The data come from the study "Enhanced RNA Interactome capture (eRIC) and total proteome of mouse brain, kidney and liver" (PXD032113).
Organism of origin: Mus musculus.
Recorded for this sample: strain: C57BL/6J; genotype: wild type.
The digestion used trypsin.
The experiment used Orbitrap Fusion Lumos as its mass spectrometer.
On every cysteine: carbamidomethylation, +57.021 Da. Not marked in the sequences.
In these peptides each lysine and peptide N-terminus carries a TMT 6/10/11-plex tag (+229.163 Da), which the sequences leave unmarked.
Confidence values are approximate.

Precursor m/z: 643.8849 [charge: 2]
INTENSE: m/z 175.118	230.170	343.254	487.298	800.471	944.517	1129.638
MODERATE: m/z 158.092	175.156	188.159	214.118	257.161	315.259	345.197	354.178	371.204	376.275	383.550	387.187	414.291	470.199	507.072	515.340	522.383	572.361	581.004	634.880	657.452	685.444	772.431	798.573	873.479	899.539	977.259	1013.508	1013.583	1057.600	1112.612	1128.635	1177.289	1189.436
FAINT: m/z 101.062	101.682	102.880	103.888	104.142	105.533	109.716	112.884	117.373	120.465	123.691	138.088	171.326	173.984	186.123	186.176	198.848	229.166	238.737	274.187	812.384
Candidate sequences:
#1 LATGLDVNVR (firm)
Molecular formula: C53[13C]4H100N15[15N]O17 | Error: -0.3 ppm | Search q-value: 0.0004 | Taxon: Mus musculus | Neutral mass: 1285.755 Da | Stretches of unproven order: none
Fragment matches: b6+ = 800.471, y4+ = 487.298, cleaved tag = 230.170, y1+ = 175.118, b1+ = 343.254, y9+ = 944.517, b8+ = 1013.583, a1+ = 315.259, b2+ = 414.291, b4+ = 572.361, y8+ = 873.479, y2-NH3+ = 257.161, y3-NH3+ = 371.204, y7+ = 772.431, b3+ = 515.340, b7+ = 899.539, b5+ = 685.444, internal VN = 214.118, prec-H2O++ = 634.880, a5+ = 657.452, internal TGLD = 387.187, y1-NH3+ = 158.092, y2+ = 274.187, internal VN-CO = 186.123